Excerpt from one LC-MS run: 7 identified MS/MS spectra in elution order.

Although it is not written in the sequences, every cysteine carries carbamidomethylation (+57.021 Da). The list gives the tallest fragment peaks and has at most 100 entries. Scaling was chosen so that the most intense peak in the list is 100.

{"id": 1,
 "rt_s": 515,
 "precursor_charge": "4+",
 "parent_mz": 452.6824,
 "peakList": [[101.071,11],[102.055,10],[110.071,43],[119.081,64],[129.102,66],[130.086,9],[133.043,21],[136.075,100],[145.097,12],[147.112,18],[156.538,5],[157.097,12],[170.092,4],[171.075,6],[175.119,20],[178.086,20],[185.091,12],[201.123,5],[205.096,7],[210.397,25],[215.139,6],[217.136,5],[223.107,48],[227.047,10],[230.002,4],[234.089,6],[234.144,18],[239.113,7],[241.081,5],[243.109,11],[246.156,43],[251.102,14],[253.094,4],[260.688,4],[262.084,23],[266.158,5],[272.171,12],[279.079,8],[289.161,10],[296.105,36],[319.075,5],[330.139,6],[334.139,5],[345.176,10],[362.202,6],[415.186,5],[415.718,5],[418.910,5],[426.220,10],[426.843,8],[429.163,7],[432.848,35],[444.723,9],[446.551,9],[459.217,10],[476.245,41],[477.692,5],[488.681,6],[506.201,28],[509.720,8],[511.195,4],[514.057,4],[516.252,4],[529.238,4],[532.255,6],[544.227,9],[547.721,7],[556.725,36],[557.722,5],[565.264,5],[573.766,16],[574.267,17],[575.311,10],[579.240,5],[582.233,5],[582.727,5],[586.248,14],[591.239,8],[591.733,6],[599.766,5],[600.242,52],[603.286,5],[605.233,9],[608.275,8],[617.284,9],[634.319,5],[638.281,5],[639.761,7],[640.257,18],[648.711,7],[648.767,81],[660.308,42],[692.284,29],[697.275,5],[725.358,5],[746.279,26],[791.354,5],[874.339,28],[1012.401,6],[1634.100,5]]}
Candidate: TCYSPSTHQCCHNR
Estimated confidence: 0.99
Neutral mass: 1806.700 Da
Peak identities:
mz,ion
101.07,imm. Q
110.07,imm. H
133.04,imm. C(cam)
136.08,imm. Y
175.12,y1
234.09,a2
262.08,b2
289.16,y2
426.22,y3
429.16,y6-NH3²⁺
432.85,y10³⁺
506.20,y7²⁺
547.72,y8-H2O²⁺
556.73,y8²⁺
586.25,y4
591.24,y9-H2O²⁺
591.73,y9-NH3²⁺
600.24,y9²⁺
639.76,y10-H2O²⁺
640.26,y10-NH3²⁺
648.77,y10²⁺
692.28,y11²⁺
746.28,y5
874.34,y6

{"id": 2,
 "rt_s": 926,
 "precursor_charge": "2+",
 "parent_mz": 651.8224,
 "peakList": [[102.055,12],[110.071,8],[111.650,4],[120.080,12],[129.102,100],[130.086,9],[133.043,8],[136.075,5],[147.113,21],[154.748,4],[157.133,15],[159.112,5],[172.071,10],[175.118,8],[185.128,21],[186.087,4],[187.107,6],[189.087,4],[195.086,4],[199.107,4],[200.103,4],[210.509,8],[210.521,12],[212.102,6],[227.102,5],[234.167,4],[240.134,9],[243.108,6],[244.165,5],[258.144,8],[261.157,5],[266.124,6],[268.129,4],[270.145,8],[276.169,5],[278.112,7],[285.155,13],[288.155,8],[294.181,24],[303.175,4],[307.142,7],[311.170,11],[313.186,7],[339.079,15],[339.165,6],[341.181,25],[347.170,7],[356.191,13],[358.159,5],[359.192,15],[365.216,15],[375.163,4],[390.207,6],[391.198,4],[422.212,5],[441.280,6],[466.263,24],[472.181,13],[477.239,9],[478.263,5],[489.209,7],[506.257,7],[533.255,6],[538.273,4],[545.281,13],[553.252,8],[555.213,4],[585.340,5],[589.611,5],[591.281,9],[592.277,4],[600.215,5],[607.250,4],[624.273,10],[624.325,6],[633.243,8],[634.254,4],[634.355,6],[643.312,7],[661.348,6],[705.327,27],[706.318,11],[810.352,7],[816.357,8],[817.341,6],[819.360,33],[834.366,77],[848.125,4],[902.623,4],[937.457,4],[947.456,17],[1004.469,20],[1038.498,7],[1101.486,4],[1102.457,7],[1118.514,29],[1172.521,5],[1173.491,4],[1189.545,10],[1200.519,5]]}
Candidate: IANGIENNSSGAR
Estimated confidence: 0.99
Neutral mass: 1301.630 Da
Peak identities:
mz,ion
102.06,imm. E
157.13,a2
175.12,y1
185.13,b2
243.11,ANG internal
285.16,NGI internal
303.18,y3
339.17,b4-NH3
356.19,b4
390.21,y4
477.24,y5
591.28,y6
643.31,parent-NH3²⁺
705.33,y7
816.36,y8-H2O
817.34,y8-NH3
834.37,y8
947.46,y9
1004.47,y10
1101.49,y11-NH3
1118.51,y11
1172.52,y12-NH3
1189.55,y12

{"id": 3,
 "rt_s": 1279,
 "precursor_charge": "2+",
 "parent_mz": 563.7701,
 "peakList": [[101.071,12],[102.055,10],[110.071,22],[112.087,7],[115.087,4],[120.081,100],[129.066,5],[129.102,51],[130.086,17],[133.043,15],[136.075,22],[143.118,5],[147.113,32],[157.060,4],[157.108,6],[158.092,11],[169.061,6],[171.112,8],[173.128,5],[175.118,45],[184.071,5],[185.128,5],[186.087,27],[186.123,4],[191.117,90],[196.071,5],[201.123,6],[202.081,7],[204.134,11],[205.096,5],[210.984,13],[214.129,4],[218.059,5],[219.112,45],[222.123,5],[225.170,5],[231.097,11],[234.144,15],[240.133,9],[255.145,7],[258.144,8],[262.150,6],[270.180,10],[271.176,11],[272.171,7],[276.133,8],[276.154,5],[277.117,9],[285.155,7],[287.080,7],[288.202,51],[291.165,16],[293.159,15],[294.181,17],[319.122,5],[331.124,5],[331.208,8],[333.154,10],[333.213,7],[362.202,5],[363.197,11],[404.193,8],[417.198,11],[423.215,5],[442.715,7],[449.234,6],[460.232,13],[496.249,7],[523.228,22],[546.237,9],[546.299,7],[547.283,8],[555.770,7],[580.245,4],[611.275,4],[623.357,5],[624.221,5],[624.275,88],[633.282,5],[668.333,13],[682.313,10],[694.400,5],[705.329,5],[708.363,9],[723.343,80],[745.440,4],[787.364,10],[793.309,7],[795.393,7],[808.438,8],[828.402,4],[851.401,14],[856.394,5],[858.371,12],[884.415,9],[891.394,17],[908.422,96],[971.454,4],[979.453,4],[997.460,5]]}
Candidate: AFGQVTCTSR
Estimated confidence: 0.99
Neutral mass: 1125.526 Da
Peak identities:
mz,ion
101.07,imm. Q
112.09,imm. R-NH3
120.08,imm. F
133.04,imm. C(cam)
157.11,y1-H2O
158.09,y1-NH3
173.13,VT-CO internal
175.12,y1
186.09,GQ internal
191.12,a2
201.12,VT internal
205.10,FG internal
219.11,b2
262.15,y2
276.13,b3
285.16,GQV internal
333.15,FGQ internal
363.20,y3
404.19,b4
417.20,y7-H2O²⁺
523.23,y4
624.28,y5
705.33,y6-H2O
723.34,y6
851.40,y7
891.39,y8-NH3
908.42,y8

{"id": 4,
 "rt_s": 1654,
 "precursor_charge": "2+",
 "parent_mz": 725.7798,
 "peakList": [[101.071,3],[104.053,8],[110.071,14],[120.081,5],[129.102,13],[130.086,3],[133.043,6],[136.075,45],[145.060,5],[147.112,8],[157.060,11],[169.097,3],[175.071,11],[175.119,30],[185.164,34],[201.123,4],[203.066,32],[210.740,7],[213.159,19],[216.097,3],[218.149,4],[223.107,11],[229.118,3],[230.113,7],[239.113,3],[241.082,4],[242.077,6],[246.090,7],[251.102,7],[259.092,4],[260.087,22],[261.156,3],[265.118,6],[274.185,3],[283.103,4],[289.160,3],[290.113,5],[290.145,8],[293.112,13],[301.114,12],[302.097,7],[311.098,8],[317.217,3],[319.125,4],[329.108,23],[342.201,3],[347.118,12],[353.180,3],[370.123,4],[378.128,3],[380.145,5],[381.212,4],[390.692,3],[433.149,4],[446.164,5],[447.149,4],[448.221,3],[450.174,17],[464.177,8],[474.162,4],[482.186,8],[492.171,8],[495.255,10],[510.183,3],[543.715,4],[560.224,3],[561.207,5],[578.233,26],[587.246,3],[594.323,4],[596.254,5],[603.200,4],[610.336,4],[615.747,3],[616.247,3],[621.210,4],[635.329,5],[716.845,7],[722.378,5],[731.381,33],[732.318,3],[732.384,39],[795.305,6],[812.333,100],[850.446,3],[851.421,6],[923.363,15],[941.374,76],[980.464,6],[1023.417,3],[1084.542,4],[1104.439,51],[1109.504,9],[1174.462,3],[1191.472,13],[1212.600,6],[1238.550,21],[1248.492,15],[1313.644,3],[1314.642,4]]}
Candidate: SDGSYESFQCDR
Estimated confidence: 0.99
Neutral mass: 1449.545 Da
Peak identities:
mz,ion
101.07,imm. Q
120.08,imm. F
133.04,imm. C(cam)
136.08,imm. Y
145.06,GS internal
175.07,a2
175.12,y1
203.07,b2
223.11,SY-CO internal
242.08,b3-H2O
251.10,SY internal
260.09,b3
265.12,YE-CO internal
290.15,y2
293.11,YE internal
319.13,a4
329.11,b4-H2O
347.12,b4
380.15,SYE internal
433.15,y3-NH3
450.17,y3
482.19,a5
492.17,b5-H2O
510.18,b5
543.72,y8-H2O²⁺
560.22,y4-H2O
561.21,y4-NH3
578.23,y4
615.75,y10-H2O²⁺
616.25,y10-H2O²⁺+i
621.21,b6-H2O
795.31,y6-NH3
812.33,y6
923.36,y7-H2O
941.37,y7
1104.44,y8
1191.47,y9
1248.49,y10
Probable co-eluting peptide: IVEEEEQVNYAK/2 at m/z 725.86, with y1 147.11, b2 213.16, y2 218.15, b3 342.20, y3 381.21, y4 495.26, y5 594.32, y6 722.38, y7 851.42, y8 980.46, y9 1109.50, y10 1238.55

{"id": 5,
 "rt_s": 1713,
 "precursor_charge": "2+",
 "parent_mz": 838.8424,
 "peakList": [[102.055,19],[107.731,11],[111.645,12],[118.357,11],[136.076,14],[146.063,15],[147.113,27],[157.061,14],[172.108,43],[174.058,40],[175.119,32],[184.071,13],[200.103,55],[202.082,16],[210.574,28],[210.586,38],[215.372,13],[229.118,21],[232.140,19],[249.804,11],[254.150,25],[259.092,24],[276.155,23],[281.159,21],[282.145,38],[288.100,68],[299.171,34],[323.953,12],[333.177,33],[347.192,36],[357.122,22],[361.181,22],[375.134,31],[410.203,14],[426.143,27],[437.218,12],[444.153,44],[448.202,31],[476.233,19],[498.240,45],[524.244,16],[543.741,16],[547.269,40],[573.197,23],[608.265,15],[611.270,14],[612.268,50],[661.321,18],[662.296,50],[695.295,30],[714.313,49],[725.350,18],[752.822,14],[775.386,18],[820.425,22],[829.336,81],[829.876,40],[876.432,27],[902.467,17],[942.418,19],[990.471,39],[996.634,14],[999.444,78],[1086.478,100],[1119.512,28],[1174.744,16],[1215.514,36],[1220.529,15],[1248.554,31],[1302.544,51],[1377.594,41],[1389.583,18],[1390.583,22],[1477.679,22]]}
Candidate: [+42.0106]-MNSSESGIDTDHEGR
Estimated confidence: 0.99
Neutral mass: 1675.670 Da
Peak identities:
mz,ion
102.06,imm. E
146.06,a1
174.06,b1
175.12,y1
184.07,NS-H2O internal
202.08,NS internal
229.12,ID internal
232.14,y2
288.10,b2
357.12,b3-H2O
361.18,y3
375.13,b3
444.15,b4-H2O
498.24,y4
543.74,y10²⁺
573.20,b5-H2O
608.27,y11²⁺
695.30,y13²⁺
714.31,y6
829.34,y7
942.42,y8
999.44,y9
1086.48,y10
1215.51,y11
1302.54,y12
1389.58,y13
1390.58,y13+i
Probable co-eluting peptide: QAVEEENTLDAEAEK/2 at m/z 838.39, with y1 147.11, b2 200.10, y2 276.16, b3 299.17, y3 347.19, y4 476.23, y5 547.27, y6 662.30, y8 876.43, y9 990.47, y10 1119.51, y11 1248.55, y12 1377.59

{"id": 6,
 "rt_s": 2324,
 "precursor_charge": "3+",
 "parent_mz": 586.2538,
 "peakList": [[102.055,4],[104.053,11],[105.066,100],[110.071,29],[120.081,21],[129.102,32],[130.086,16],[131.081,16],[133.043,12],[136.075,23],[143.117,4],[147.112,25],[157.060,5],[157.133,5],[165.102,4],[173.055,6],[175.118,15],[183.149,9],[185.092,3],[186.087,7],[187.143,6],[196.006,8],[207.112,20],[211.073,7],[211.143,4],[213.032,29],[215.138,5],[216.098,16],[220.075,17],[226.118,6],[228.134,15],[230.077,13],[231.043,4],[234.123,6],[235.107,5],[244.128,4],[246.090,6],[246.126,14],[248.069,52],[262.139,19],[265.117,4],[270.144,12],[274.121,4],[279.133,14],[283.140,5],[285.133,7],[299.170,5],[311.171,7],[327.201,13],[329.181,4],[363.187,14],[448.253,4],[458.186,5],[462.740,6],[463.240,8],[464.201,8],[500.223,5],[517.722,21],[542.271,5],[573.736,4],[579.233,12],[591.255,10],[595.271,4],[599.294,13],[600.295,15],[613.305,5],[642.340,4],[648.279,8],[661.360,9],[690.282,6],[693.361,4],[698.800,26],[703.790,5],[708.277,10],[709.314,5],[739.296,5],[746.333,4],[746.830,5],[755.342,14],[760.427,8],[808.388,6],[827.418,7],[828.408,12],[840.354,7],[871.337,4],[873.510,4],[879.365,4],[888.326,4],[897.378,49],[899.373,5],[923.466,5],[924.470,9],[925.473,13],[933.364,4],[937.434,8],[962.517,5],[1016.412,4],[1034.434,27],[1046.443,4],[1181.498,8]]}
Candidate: SCLTNFHGMNMTTDK
Estimated confidence: 0.99
Neutral mass: 1755.740 Da
Peak identities:
mz,ion
104.05,imm. M
110.07,imm. H
120.08,imm. F
129.10,y1-H2O
130.09,y1-NH3
133.04,imm. C(cam)
147.11,y1
220.08,a2
244.13,y2-H2O
248.07,b2
262.14,y2
311.17,LTN-H2O internal
329.18,LTN internal
363.19,y3
500.22,TNFH internal
517.72,y9²⁺
591.26,y10²⁺
595.27,y5
648.28,y11²⁺
690.28,y12-NH3²⁺
698.80,y12²⁺
709.31,y6
739.30,b13-H2O²⁺
746.33,y13-H2O²⁺
746.83,y13-NH3²⁺
755.34,y13²⁺
840.35,y7
879.37,y8-H2O
897.38,y8
899.37,b8-H2O
1034.43,y9
1181.50,y10

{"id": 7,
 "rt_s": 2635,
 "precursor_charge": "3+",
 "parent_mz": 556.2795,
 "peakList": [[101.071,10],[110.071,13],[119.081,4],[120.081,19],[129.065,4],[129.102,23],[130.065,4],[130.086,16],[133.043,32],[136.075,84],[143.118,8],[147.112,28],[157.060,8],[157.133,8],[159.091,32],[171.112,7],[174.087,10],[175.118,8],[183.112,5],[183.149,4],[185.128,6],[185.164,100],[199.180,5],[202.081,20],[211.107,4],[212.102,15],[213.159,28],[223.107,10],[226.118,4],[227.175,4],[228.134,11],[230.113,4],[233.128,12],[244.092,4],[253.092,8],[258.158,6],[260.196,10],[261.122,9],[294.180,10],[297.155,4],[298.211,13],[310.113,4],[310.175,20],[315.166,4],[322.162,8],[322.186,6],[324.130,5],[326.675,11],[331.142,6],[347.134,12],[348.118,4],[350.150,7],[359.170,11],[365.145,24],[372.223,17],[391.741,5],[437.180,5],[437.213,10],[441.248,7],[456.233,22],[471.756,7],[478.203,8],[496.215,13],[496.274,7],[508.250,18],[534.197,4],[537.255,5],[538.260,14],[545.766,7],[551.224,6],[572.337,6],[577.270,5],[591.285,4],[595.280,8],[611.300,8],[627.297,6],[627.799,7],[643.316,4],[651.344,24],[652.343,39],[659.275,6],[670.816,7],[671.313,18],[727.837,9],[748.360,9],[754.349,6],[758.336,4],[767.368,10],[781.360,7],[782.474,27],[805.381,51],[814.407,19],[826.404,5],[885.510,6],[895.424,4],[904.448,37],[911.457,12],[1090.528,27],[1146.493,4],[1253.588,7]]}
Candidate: VLNSYWVGHDSVYK
Estimated confidence: 0.99
Neutral mass: 1665.817 Da
Peak identities:
mz,ion
110.07,imm. H
129.10,y1-H2O
130.09,y1-NH3
136.08,imm. Y
147.11,y1
159.09,imm. W
185.16,a2
213.16,b2
297.16,LNS-H2O internal
310.11,GHD internal
310.18,y2
315.17,LNS internal
347.13,NSY-H2O internal
365.15,NSY internal
437.18,SYW internal
496.27,y4
537.26,y9-NH3²⁺
545.77,y9²⁺
551.22,NSYW internal
577.27,b10-H2O²⁺
611.30,y5
627.30,y10²⁺
627.80,y10²⁺+i
670.82,y11²⁺
727.84,y12²⁺
748.36,y6
805.38,y7
904.45,y8
1090.53,y9
1253.59,y10

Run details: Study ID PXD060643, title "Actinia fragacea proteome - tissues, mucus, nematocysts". The sample originates from Actinia fragacea. Proteome survey of the sea anemone Actinia fragacea, comparing the venomous nematocyst extract with four tissues (acrorhagi, tentacles, mesenteric filaments, column) and mucus secretion. Nematocysts were isolated from pooled tentacles of specimen batches, and tissues and mucus were dissected from three specimens, to catalogue toxins, antimicrobial peptides and other bioactive proteins. Sample details: material: nematocysts; extract: SDT buffer protein extract, trypsin digest. Peptides were generated by digestion with trypsin. Instrument = Q Exactive HF.